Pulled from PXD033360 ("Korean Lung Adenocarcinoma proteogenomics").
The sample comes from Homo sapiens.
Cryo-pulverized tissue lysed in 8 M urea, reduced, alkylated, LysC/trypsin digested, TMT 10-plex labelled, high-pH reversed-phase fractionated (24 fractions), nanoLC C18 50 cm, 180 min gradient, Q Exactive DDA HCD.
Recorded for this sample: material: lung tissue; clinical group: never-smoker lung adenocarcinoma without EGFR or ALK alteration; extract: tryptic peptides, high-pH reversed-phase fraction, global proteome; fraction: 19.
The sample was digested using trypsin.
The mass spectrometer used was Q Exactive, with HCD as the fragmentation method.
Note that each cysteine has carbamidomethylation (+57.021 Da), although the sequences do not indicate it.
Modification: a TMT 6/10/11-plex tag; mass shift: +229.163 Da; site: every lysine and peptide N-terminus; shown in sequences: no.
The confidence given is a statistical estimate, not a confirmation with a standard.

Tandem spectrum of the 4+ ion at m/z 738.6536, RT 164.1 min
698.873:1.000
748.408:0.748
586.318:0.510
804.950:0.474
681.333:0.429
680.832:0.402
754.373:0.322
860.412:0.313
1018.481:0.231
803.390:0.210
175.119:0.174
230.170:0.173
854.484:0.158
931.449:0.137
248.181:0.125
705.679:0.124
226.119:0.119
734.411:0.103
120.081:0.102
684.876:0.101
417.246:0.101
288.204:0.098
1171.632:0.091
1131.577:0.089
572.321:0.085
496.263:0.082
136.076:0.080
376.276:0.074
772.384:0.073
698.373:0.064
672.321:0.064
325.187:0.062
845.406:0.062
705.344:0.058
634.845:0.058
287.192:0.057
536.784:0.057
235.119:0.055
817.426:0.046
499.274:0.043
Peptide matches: {"AGGSRVEEGVPQVLVLISAGPSSDEIR": 0.99}
Mods: only the fixed ones
Formula: C124[13C]4H216N35[15N]O43
Calculated mass: 2950.5927 Da
Mass error: -2.5 ppm
Matched intensity: 64%
Cleavages seen: 14 of 26
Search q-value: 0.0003
Protein match: Collagen alpha-3(VI) chain (COL6A3, P12111)
Protein positions: 337-363
Neutral mass: 2950.585 Da
Annotated peaks:
175.119  y1
288.204  y2
417.246  y3
803.390  y7
860.412  y8
931.449  y9
1018.481  y10
536.784  b9^2
1171.632  b10
586.318  b10^2
634.845  b11^2
698.873  b12^2
748.408  b13^2
804.950  b14^2
854.484  b15^2
226.119  internal PQ
325.187  internal VPQ
230.170  whole tag